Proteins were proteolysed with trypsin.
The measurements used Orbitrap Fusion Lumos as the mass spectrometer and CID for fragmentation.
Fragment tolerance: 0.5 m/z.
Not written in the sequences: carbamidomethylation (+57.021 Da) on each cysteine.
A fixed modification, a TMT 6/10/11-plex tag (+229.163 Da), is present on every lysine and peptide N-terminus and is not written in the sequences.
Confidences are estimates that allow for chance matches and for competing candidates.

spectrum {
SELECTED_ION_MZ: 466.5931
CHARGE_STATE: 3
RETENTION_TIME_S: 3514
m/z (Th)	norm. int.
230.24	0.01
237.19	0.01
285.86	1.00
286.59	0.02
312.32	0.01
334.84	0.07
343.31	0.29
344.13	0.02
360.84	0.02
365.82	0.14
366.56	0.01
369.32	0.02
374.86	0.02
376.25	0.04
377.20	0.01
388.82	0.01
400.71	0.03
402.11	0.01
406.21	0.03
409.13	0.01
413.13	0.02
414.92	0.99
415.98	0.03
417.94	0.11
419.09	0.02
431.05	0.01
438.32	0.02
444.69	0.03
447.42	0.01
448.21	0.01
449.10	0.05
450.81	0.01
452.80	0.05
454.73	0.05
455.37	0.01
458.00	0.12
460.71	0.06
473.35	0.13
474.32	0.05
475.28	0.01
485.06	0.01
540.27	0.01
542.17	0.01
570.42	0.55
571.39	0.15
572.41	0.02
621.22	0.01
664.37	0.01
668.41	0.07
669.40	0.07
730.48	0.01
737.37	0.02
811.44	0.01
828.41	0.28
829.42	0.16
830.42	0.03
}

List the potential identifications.
YFQCPPK
Confidence: 99%

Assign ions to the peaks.
y3²⁺ = 285.86, y4²⁺ = 365.82, y1 = 376.25, y1 isotope = 377.20, b4²⁺ = 414.92, precursor-H2O³⁺ = 460.71, y2 = 473.35, y2 isotope = 474.32, y3 = 570.42, y3 isotope = 571.39, b3 = 668.41, b4 = 828.41, b4 isotope = 829.42

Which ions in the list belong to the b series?
b3 and b4.

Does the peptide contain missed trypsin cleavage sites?
Missed cleavages: none.

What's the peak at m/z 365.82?
m/z 365.82 is due to y4²⁺, that is, the last 4 residues (CPPK), charge 2+.